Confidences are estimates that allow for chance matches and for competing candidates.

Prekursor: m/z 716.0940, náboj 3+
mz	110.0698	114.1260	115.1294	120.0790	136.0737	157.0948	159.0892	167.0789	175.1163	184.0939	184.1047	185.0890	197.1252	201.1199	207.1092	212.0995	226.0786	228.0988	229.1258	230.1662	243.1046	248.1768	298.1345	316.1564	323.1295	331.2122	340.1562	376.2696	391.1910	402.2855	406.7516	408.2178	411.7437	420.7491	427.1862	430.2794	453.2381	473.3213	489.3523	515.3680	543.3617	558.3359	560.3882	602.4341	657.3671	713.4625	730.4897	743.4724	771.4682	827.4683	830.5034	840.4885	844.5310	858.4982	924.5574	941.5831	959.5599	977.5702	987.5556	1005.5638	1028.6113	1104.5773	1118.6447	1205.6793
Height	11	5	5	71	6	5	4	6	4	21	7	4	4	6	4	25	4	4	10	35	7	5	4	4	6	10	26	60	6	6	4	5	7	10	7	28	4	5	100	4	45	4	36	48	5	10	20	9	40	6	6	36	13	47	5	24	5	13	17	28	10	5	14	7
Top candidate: [TMT6plex]-TVLK[Succinyl]SFLSPNQILK[TMT6plex] (prob. 0.90)
Modifications: a TMT 6/10/11-plex tag on the N-terminus, succinylation on K4 and a TMT 6/10/11-plex tag on K14; Molecular formula: C94[13C]8H170N20[15N]2O27; From protein: ATP synthase peripheral stalk subunit OSCP, mitochondrial (Atp5po, Q9DB20); Precursor neutral mass: 2145.260 Da; Order not fixed by the main ion series: none
Marked peaks: 376.27 y1; 489.35 y2; 602.43 y3; 730.49 y4; 844.53 y5; 941.58 y6; 1028.61 y7; 331.21 b1; 430.28 b2; 543.36 b3; 771.47 b4; 858.50 b5; 1005.56 b6; 1118.64 b7; 1205.68 b8; 713.46 y4-NH3; 924.56 y6-NH3; 840.49 b5-H2O; 420.75 b5-H2O 2+; 987.56 b6-H2O; 402.29 a2; 515.37 a3; 743.47 a4; 830.50 a5; 977.57 a6; 157.09 internal SP-CO; 167.08 internal SP-H2O; 184.10 internal PN-CO; 185.09 internal SP; 201.12 internal LS; 212.10 internal PN; 243.10 internal NQ; 340.16 internal PNQ; 427.19 internal SPNQ; 453.24 internal PNQI; 120.08 imm. F; 230.17 whole tag

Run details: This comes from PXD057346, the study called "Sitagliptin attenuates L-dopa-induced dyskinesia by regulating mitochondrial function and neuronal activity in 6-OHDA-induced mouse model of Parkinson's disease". The sample analysed here came from Mus musculus. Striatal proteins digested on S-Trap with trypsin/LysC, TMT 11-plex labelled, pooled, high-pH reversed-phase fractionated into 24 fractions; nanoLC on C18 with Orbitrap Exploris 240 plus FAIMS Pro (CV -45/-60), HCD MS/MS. Recorded for this sample: run type: fraction series; material: striatum; mixed conditions: vehicle + L-dopa and sitagliptin + L-dopa; fraction: fraction 07. Proteins were digested with trypsin. The mass spectrometer used was Orbitrap Exploris 240, with HCD as the fragmentation method.